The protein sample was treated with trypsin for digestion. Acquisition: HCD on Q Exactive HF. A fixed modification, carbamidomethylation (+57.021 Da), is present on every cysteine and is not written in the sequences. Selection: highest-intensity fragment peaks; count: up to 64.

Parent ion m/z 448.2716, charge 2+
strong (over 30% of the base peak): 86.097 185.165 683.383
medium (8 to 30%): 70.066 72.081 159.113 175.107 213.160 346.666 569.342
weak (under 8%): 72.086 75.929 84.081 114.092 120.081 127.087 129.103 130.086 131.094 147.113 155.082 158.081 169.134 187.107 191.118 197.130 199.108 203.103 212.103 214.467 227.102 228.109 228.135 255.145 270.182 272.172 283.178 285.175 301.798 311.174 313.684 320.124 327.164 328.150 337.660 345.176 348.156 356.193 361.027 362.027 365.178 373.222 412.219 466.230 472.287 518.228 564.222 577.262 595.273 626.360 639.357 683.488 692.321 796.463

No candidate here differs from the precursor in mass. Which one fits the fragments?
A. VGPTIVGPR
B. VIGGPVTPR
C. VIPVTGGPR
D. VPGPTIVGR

VIGGPVTPR, choice B. Tally of matched b and y ions: 2 for A, 11 for B, 4 for C and 2 for D.

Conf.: confident
Fragment matches:
m/z 70.066: P immonium
m/z 72.081: V immonium
m/z 86.097: L/I immonium
m/z 127.087: internal GP-28
m/z 155.082: internal GP
m/z 169.134: internal PV-28
m/z 185.165: a2
m/z 197.130: internal PV
m/z 199.108: internal TP
m/z 212.103: internal GGP
m/z 213.160: b2
m/z 228.135: y4-17^2
m/z 255.145: y2-17
m/z 270.182: b3
m/z 272.172: y2
m/z 285.175: y5^2
m/z 311.174: internal GGPV
m/z 313.684: y6^2
m/z 356.193: y3-17
m/z 373.222: y3
m/z 472.287: y4
m/z 569.342: y5
m/z 626.360: y6
m/z 683.383: y7
m/z 796.463: y8